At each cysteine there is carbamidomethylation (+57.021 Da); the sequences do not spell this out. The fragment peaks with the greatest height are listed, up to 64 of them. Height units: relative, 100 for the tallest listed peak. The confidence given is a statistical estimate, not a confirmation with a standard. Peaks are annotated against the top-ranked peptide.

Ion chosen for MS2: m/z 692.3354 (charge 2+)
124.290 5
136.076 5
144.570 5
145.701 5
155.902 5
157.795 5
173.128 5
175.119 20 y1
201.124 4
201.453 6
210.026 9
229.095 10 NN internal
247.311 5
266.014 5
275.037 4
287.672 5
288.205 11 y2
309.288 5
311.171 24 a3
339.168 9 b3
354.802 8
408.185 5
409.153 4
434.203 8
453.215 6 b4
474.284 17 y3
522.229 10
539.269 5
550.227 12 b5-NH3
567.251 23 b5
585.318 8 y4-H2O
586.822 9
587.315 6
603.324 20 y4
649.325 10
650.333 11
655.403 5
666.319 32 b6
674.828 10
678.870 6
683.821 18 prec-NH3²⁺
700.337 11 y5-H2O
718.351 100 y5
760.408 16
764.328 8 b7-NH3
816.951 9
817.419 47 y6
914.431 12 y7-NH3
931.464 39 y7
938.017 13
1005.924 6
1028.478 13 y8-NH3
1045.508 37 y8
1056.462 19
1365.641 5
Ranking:
1) (-17.03)-QNINNVDEWLR: 99%
Calculated monoisotopic mass: 1382.6579 Da; Matched intensity: 66%; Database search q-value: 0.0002; Protein match: Pre-mRNA-splicing factor cwf3 (cwf3, Q9P7R9); Residues: 347-357; Species: Schizosaccharomyces pombe; Neutral mass: 1382.656 Da; Order not shown by the fragments: Q1-I3

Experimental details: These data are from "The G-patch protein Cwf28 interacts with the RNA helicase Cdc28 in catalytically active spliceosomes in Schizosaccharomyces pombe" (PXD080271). In terms of species, the sample is from Schizosaccharomyces pombe. Conditions of this sample: strain: h- cwf28-TAP::KanMX4; genotype: Cwf28 C-terminally TAP-tagged; material: tandem affinity purification eluate from cells; treatment: bait: Cwf28-TAP; medium: YE + 5S, 32 °C; extract: tandem affinity purification, tryptic digest. The digestion used trypsin. Mass spectrometer LTQ Orbitrap Elite, fragmentation HCD.